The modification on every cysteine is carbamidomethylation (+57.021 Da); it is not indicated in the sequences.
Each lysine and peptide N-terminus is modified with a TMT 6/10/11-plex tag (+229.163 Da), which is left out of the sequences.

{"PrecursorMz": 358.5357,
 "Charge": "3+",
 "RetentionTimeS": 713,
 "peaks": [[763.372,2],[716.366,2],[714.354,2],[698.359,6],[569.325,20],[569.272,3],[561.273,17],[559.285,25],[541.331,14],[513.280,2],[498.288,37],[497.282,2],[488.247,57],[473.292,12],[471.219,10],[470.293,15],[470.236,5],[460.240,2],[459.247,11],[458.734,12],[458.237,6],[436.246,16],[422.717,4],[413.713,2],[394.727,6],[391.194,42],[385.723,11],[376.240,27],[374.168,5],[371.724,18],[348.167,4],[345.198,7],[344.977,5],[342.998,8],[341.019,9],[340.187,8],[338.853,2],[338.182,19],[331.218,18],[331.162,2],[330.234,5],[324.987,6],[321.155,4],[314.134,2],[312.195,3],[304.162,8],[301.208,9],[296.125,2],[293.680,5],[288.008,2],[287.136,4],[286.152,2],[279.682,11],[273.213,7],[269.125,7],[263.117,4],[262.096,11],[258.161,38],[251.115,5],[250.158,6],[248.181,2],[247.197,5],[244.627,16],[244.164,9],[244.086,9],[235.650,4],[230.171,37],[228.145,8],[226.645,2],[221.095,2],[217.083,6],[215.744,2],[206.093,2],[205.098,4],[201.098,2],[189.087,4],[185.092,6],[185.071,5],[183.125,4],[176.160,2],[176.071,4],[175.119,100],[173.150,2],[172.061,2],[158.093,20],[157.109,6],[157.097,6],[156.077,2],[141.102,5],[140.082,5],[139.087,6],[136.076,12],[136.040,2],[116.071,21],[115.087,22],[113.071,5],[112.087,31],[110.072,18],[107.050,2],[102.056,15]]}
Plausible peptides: {"ERAPSER": "confident"}
Modified residues: only the fixed ones
Elemental formula: C41[13C]4H77N14[15N]O15
Monoisotopic mass: 1072.5828 Da
Error: +2.3 ppm
Share of listed intensity explained: 53%
Cleavages seen: 5 of 6
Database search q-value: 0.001
Precursor neutral mass: 1072.585 Da
Residues the ladder does not order: E1-R2
Assignments: y1 (175.119), y2 (304.162), y3 (391.194), y4 (488.247), y4^2 (244.627), y5 (559.285), b2^2 (258.161), b3^2 (293.680), b5^2 (385.723), y1-18 (157.109), y1-17 (158.093), y2-18 (286.152), y2-17 (287.136), y3-17 (374.168), y4-18 (470.236), y4-17 (471.219), y6-17 (698.359), b2-17 (498.288), b3-17 (569.325), a1 (331.218), int. PS-28 (157.097), int. PS (185.092), int. SE-28 (189.087), int. SE (217.083), int. RA (228.145), int. PSE-18 (296.125), int. PSE (314.134), immonium E (102.056), immonium R-17 (112.087), cleaved tag (230.171)

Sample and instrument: Species of origin: Mus musculus. Sample conditions: material: skeletal muscle. Protease for the digest: trypsin. Data were collected on Q Exactive HF.